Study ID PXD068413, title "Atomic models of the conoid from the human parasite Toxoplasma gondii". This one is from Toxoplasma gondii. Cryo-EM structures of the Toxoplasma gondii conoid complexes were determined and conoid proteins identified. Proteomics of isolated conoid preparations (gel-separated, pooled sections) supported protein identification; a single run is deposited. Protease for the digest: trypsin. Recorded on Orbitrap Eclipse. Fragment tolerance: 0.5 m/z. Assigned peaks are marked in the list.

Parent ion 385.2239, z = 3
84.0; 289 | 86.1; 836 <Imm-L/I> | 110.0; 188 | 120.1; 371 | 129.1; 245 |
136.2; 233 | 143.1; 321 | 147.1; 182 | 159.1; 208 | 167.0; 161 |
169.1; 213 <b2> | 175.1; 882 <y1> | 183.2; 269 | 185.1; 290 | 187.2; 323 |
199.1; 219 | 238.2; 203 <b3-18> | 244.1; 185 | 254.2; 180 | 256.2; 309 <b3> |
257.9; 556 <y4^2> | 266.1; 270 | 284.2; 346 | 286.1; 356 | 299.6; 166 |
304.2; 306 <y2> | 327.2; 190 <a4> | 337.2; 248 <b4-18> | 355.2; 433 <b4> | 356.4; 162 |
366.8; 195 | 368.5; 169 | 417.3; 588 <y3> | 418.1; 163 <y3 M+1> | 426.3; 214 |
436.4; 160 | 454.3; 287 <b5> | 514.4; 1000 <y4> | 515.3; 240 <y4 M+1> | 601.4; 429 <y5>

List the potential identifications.
- APSVVVSPIER (99%)

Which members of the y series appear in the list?
y1, y2, y3, y4 and y5.

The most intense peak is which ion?
m/z 514.4 is y4: the last 4 residues (PIER), charge 1+.